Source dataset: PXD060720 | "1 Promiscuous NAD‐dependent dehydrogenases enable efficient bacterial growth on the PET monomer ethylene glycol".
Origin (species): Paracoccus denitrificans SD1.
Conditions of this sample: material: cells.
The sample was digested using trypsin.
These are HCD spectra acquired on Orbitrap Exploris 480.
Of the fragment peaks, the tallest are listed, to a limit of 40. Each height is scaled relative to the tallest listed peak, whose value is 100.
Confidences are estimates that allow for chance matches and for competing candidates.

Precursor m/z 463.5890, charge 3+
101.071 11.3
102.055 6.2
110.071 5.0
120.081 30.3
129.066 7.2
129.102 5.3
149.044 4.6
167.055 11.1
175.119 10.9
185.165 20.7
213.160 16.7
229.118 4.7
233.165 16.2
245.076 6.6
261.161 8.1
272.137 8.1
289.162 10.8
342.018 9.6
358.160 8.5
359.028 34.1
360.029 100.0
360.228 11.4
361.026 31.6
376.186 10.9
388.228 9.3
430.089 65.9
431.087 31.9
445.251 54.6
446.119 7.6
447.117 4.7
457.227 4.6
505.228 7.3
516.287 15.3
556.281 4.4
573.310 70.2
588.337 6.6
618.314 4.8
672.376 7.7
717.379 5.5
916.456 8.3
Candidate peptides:
1. IVFLDEVGAGVNR 0.99
Modifications: none
Formula: C62H101N17O19
Share of listed intensity explained: 55%
Bond coverage: 11 of 12
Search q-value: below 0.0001
Organism: Paracoccus denitrificans
Residues the ladder does not order: I1-V2
Annotated peaks: y1 at 175.12, y2 at 289.16, y3 at 388.23, y4 at 445.25, y5 at 516.29, y6 at 573.31, y7 at 672.38, y9 at 916.46, b2 at 213.16, b3 at 360.23, b5 at 588.34, b6 at 717.38, y2-NH3 at 272.14, y6-NH3 at 556.28, a2 at 185.17, int. GA-CO at 101.07, int. GA at 129.07, int. LD at 229.12, int. FL-CO at 233.17, int. DE at 245.08, int. FL at 261.16, int. LDE at 358.16, int. FLD at 376.19, int. LDEV at 457.23, int. FLDE at 505.23, imm(E) at 102.06, imm(F) at 120.08